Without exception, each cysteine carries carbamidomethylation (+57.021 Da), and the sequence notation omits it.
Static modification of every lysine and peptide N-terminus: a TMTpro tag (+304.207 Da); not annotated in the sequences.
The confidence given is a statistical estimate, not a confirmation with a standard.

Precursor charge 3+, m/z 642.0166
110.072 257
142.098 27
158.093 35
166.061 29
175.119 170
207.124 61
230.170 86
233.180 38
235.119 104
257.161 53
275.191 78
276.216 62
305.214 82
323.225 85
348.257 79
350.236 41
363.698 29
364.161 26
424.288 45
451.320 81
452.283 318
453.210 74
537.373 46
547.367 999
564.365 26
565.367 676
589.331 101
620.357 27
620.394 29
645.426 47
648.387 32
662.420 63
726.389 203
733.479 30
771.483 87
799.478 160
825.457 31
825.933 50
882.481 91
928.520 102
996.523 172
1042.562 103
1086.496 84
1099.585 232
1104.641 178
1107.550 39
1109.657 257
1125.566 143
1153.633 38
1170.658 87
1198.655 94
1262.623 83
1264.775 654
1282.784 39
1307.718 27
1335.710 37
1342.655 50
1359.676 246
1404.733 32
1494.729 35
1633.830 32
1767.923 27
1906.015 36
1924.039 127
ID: FIPHENGVHSIDVR, 99%
Formula: C80[13C]7H135N23[15N]2O24
Calculated mass: 1923.0287 Da
Mass error: -0.4 ppm
Matched intensity: 58%
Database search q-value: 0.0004
Precursor neutral mass: 1923.028 Da
Ions assigned:
110.072 257 imm. H
142.098 27 unassigned
158.093 35 y1-NH3
166.061 29 unassigned
175.119 170 y1
207.124 61 int(PH-CO)
230.170 86 unassigned
233.180 38 unassigned
235.119 104 int(PH)
257.161 53 y2-NH3
275.191 78 unassigned
276.216 62 unassigned
305.214 82 intact tag
323.225 85 unassigned
348.257 79 unassigned
350.236 41 unassigned
363.698 29 y6^2
364.161 26 int(PHE)
424.288 45 a1
451.320 81 unassigned
452.283 318 b1
453.210 74 int(HSID)
537.373 46 a2
547.367 999 unassigned
564.365 26 unassigned
565.367 676 b2
589.331 101 y5
620.357 27 unassigned
620.394 29 unassigned
645.426 47 unassigned
648.387 32 unassigned
662.420 63 b3
726.389 203 y6
733.479 30 unassigned
771.483 87 a4
799.478 160 b4
825.457 31 y7
825.933 50 b12^2
882.481 91 y8
928.520 102 b5
996.523 172 y9
1042.562 103 b6
1086.496 84 unassigned
1099.585 232 b7
1104.641 178 unassigned
1107.550 39 y10-H2O
1109.657 257 unassigned
1125.566 143 y10
1153.633 38 unassigned
1170.658 87 a8
1198.655 94 b8
1262.623 83 y11
1264.775 654 unassigned
1282.784 39 unassigned
1307.718 27 a9
1335.710 37 b9
1342.655 50 y12-NH3
1359.676 246 y12
1404.733 32 b10-H2O
1494.729 35 unassigned
1633.830 32 b12-NH3
1767.923 27 unassigned
1906.015 36 unassigned
1924.039 127 parent

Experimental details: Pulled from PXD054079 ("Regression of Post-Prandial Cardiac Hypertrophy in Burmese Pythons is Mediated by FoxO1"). organism=Python bivittatus. Sample conditions: material: heart ventricle tissue; mixed: pooled feeding timepoints (TMT multiplex). The peptides come from proteins digested with trypsin. Mass spectrometer used: Q Exactive HF-X. The peak lists were processed by MaxQuant, which moves fragments of known charge to their 1+ m/z.